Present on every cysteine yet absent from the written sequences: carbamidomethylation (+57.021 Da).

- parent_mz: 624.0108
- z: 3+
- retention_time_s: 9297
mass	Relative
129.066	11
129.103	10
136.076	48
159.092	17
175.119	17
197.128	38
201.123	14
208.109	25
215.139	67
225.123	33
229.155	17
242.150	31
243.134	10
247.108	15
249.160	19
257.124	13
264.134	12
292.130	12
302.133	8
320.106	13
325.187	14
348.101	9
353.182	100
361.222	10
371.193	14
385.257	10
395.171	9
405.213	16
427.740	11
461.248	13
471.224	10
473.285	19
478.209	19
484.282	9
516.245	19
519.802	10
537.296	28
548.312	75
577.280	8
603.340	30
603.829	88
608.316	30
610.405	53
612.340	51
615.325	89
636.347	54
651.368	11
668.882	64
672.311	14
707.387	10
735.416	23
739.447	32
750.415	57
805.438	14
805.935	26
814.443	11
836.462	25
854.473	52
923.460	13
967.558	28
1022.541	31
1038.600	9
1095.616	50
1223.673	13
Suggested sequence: ELQYLQGAIDEPKRPL
Probability correct: 0.99
PTMs: none | Chemical formula: C84H136N22O26 | Calculated mass: 1868.9996 Da | Explained intensity: 66% | Backbone bonds with an ion: 12 of 15 | Observed mass: 1869.011 Da | Peptide ends: one end was not made by the enzyme
Annotation:
mz,ion
129.066,int(GA)
136.076,Y immonium
215.139,a_2
225.123,b_2-H2O
229.155,y_2
242.150,int(LQ)
243.134,b_2
257.124,int(QGA)
264.134,int(QY-CO)
292.130,int(QY)
353.182,b_3-H2O
361.222,y_6-H2O++
371.193,b_3
385.257,y_3
405.213,int(LQY)
427.740,y_7++
484.282,y_8++
516.245,b_4-H2O
519.802,y_9++
548.312,y_10++
603.340,y_11-H2O++
603.829,y_11-NH3++
610.405,y_5
612.340,y_11++
668.882,y_12++
739.447,y_6
750.415,y_13++
805.438,y_14-H2O++
805.935,y_14-NH3++
814.443,y_14++
836.462,y_7-H2O
854.473,y_7
967.558,y_8
1038.600,y_9
1095.616,y_10
1223.673,y_11

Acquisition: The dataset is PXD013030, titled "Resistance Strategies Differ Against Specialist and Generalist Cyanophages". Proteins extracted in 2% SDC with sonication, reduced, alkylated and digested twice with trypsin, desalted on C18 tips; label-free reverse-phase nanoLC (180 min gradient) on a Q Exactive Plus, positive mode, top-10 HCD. Recorded for this sample: organism: Synechococcus; treatment: cyanophage infection. Enzyme: trypsin. Acquired with HCD fragmentation.